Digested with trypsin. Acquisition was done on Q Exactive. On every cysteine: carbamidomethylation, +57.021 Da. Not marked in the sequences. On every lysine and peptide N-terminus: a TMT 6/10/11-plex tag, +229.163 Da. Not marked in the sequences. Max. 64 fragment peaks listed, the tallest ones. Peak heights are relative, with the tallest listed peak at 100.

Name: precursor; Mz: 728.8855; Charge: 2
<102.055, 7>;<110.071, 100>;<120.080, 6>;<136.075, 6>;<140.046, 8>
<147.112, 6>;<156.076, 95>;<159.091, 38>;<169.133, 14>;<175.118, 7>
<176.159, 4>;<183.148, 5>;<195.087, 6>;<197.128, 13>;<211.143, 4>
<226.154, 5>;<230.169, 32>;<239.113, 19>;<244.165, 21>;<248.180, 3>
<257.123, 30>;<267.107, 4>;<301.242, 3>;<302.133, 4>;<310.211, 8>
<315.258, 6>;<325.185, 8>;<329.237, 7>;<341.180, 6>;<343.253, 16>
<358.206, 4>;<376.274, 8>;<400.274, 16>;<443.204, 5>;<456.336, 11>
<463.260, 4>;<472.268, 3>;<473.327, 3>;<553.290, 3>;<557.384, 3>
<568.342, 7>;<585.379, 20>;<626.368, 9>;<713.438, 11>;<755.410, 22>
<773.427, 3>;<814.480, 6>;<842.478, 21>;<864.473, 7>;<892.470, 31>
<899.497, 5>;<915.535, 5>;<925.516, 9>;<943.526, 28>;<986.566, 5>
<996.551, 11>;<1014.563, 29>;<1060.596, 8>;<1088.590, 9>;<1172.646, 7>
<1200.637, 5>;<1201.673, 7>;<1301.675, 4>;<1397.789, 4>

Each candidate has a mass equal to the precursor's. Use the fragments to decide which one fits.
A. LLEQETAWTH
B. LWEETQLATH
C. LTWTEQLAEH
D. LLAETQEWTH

A fits best.

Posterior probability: 99%
Ions assigned:
- imm H, 110.071
- y1, 156.076
- imm W, 159.091
- cleaved tag, 230.169
- y2, 257.123
- b7, 1014.563
- b6, 943.526
- b5, 842.478
- b3, 585.379
- y2-18, 239.113
- b1, 343.253
- b2, 456.336
- b4, 713.438
- b7-18, 996.551
- b6-18, 925.516
- a8, 1172.646
- imm E, 102.055
- a5, 814.480
- a1, 315.258
- b8, 1200.637
- a7, 986.566
- a6, 915.535
- y3, 443.204
- internal-ETA, 302.133
- a3, 557.384